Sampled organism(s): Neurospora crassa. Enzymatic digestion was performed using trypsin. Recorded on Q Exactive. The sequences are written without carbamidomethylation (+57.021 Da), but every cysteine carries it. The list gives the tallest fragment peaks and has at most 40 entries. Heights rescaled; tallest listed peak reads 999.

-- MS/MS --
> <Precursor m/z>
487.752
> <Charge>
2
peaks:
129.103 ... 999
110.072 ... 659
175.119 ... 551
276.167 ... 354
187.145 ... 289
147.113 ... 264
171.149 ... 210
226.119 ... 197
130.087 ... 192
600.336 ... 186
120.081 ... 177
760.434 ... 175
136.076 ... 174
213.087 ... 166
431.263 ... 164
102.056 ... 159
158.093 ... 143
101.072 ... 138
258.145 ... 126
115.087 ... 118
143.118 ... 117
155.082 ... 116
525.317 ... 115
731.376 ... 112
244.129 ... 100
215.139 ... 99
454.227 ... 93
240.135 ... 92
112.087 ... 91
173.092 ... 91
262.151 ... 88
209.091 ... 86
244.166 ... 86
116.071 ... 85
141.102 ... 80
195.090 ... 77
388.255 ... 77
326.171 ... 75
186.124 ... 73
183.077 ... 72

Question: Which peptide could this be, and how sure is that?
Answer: DKMPDIQK
Assignment confidence: very high

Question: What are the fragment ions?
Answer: 147.113 [y1+], 388.255 [y3+], 600.336 [y5+], 731.376 [y6+], 244.129 [b2+], 129.103 [y1-H2O+], 130.087 [y1-NH3+], 258.145 [y2-NH3+], 226.119 [b2-H2O+], 101.072 [Q immonium]

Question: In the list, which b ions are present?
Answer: b2.

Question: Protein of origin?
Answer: Prefoldin subunit 3 (NCU02264, V5IMP3), residues 123 to 130.

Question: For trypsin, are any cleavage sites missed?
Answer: 1, C-terminal to K2.

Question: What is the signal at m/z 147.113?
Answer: m/z 147.113 is labelled y1+, which refers to the last residue (K), charge 1+.